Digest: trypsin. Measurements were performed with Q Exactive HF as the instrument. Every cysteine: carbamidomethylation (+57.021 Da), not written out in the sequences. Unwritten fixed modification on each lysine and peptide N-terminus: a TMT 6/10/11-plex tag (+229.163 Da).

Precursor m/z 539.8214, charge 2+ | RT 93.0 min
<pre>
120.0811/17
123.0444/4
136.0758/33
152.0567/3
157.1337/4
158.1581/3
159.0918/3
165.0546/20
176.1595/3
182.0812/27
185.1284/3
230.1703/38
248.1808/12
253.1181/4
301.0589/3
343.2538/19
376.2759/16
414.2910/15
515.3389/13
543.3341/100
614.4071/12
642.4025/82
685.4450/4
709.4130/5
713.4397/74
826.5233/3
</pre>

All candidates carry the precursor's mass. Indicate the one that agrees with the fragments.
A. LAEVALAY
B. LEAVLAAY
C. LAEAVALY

Option A.

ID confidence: 99%
Peak assignments:
m/z 182.0812: y1
m/z 253.1181: y2
m/z 343.2538: b1
m/z 414.2910: b2
m/z 543.3341: b3
m/z 642.4025: b4
m/z 713.4397: b5
m/z 826.5233: b6
m/z 515.3389: a3
m/z 614.4071: a4
m/z 685.4450: a5
m/z 157.1337: internal-AL-CO
m/z 185.1284: internal-AL
m/z 136.0758: imm Y
m/z 230.1703: tag ion